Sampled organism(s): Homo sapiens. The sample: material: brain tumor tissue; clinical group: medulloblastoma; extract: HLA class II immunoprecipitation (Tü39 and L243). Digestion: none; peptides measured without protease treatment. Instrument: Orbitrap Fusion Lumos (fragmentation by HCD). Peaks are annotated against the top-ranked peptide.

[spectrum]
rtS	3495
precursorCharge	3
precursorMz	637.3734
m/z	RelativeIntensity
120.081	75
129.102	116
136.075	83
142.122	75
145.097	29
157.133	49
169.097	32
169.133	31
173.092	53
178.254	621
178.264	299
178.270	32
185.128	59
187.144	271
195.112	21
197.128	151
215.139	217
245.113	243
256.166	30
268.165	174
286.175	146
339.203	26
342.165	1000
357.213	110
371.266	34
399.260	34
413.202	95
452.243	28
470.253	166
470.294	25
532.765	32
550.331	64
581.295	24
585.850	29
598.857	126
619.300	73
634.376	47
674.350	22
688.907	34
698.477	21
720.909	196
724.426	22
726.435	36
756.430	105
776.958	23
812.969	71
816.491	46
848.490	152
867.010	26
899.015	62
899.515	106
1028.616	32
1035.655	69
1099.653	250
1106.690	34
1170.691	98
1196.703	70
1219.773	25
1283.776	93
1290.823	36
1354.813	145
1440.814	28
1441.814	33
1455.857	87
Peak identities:
- internal-TA-CO, 145.097
- internal-AL-CO, 157.133
- internal-AP, 169.097
- internal-TA, 173.092
- internal-AL, 185.128
- a2, 187.144
- internal-PP, 195.112
- b2-H2O, 197.128
- b2, 215.139
- y2, 245.113
- internal-ALA, 256.166
- b3-H2O, 268.165
- b3, 286.175
- y3, 342.165
- internal-TALA, 357.213
- a4, 371.266
- b4, 399.260
- y4, 413.202
- b5, 470.294
- internal-PSTM[Oxidation]KI, 674.350
- y13-CH4SO^2+, 688.907
- y13^2+, 720.909
- y14-CH4SO^2+, 724.426
- y14^2+, 756.430
- y15^2+, 812.969
- y16-CH4SO^2+, 816.491
- y16^2+, 848.490
- y17-CH4SO^2+, 867.010
- y17^2+, 899.015
- y17^2+ isotope, 899.515
- y13, 1440.814
- y13 isotope, 1441.814
Plausible peptides: {"ITALAPSTM[Oxidation]KIKIIAPPE": "good"}
Formula: C87H152N20O25S
Mass error: +1.3 ppm
Bond coverage: 8 of 17
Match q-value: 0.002
Measured neutral mass: 1909.098 Da
Stretches of unproven order: P6-I14, P17-E18